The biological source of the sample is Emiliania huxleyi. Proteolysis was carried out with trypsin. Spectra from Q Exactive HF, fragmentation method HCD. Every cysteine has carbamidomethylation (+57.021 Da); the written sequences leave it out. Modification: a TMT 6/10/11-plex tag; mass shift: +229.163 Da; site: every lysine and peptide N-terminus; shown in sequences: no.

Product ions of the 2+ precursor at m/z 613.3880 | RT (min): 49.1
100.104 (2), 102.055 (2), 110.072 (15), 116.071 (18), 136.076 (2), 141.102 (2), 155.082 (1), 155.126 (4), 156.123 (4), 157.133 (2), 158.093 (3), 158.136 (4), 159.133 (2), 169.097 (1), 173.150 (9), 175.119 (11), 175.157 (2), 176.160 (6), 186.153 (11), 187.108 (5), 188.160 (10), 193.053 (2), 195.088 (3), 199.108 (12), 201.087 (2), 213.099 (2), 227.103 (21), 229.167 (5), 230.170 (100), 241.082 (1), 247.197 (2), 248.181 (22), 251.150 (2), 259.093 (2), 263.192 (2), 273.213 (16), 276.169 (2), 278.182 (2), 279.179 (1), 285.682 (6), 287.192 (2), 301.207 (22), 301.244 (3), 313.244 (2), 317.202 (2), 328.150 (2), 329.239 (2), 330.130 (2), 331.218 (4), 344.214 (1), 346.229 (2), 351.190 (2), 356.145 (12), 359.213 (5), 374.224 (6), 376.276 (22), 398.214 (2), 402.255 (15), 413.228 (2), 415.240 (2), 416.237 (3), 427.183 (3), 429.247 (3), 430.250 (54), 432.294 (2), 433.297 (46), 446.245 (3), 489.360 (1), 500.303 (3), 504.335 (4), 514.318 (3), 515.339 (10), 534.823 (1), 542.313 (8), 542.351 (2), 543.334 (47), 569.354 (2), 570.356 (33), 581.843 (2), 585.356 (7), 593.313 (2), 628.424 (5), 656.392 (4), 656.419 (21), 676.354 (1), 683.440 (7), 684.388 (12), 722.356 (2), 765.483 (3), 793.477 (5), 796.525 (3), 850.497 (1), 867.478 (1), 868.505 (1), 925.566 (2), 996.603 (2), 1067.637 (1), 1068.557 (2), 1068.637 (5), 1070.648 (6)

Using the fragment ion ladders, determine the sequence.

Taking the precursor at m/z 613.3880 with its charge of 2+, we get a neutral mass of 1224.761 Da.

With water plus a proton (19.018) as the starting point, the y ladder from the C-terminus reads:
y1 376.276: +357.258 = K(+229.16)
y2 433.297: +57.021 = G
y3 570.356: +137.059 = H
y4 683.440: +113.084 = L/I
y5 796.525: +113.085 = L/I
y6 925.566: +129.041 = E
Last y ion to MH+: 300.20 = A with the terminal +229.16

Take a proton (1.007) as the start and read the b series from the N-terminus:
b1 301.207: +300.200 = A with the terminal +229.16
b2 430.250: +129.043 = E
b3 543.334: +113.084 = L/I
b4 656.419: +113.085 = L/I
b5 793.477: +137.058 = H
b6 850.497: +57.020 = G
Beyond the last b ion, up to the whole peptide (MH+, less water): 357.26 = K(+229.16)

The matched sequence, AELIHGK, has a theoretical mass of 1224.760 Da. The ladders do not distinguish L from I.

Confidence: 0.99
Assigned peaks: 102.055 -> immonium E | 110.072 -> immonium H | 195.088 -> HG internal | 230.170 -> whole tag | 251.150 -> IH internal | 273.213 -> a1 | 301.207 -> b1 | 376.276 -> y1 | 402.255 -> a2 | 430.250 -> b2 | 433.297 -> y2 | 515.339 -> a3 | 543.334 -> b3 | 570.356 -> y3 | 628.424 -> a4 | 656.419 -> b4 | 683.440 -> y4 | 765.483 -> a5 | 793.477 -> b5 | 796.525 -> y5 | 850.497 -> b6 | 925.566 -> y6